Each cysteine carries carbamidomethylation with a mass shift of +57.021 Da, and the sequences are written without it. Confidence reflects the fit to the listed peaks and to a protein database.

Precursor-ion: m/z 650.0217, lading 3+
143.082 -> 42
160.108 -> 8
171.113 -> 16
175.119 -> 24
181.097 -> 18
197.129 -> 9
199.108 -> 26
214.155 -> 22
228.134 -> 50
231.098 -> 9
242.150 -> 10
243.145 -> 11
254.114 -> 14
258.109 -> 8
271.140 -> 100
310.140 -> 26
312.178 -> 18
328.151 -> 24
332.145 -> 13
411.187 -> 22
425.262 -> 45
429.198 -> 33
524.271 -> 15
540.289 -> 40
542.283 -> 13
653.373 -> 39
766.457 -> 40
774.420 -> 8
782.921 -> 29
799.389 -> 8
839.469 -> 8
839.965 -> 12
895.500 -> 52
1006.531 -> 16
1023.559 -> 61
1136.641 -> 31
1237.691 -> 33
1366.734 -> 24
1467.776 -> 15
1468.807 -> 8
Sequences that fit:
  (carb)-VQLPTETLQELLDLHR (0.99)
Formula: C85H142N24O28
Backbone bonds with an ion: 15 of 15
Precursor neutral mass: 1947.043 Da
Stretches of unproven order: none
Annotated peaks: 143.082 = b1, 171.113 = internal PT-CO, 175.119 = y1, 181.097 = internal PT-H2O, 199.108 = internal PT, 214.155 = internal QL-CO, 231.098 = internal TE, 242.150 = internal QL, 243.145 = a2, 254.114 = b2-NH3, 258.109 = internal QE, 271.140 = b2, 310.140 = internal PTE-H2O, 312.178 = y2, 328.151 = internal PTE, 332.145 = internal TET, 425.262 = y3, 429.198 = internal PTET, 540.289 = y4, 542.283 = internal PTETL, 653.373 = y5, 766.457 = y6, 782.921 = y13++, 839.469 = y14++, 839.965 = y14++ isotope, 895.500 = y7, 1006.531 = y8-NH3, 1023.559 = y8, 1136.641 = y9, 1237.691 = y10, 1366.734 = y11, 1467.776 = y12

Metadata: Sample organism: Homo sapiens. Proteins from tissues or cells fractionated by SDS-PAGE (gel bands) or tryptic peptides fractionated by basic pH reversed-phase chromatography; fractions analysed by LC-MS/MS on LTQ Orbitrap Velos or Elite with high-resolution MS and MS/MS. Recorded for this sample: clinical group: histologically normal; time: adult; material: monocytes; extract: basic reversed-phase peptide fractionation; method: basic reversed-phase fractionation, LTQ Orbitrap Elite; fraction: 02. Digestion of the proteins employed trypsin. MS2 fragmentation method: HCD.